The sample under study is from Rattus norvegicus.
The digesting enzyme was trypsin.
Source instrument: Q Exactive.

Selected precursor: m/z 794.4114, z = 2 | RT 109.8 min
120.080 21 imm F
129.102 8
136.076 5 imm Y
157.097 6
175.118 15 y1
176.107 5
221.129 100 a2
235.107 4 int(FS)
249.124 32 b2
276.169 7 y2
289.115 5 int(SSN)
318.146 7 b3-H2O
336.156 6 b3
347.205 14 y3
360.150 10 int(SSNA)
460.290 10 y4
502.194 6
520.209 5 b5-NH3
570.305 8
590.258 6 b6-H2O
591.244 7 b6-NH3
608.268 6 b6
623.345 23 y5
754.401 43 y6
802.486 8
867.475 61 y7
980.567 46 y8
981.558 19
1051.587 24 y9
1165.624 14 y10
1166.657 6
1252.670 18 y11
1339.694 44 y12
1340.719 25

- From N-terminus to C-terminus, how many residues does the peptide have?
  Residue count: 14.

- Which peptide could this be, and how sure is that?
  TFSSNALLMYLATR (0.99)

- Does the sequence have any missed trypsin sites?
  Zero.

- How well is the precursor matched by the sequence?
  Theory gives m/z 794.4136; the error is then -2.8 ppm.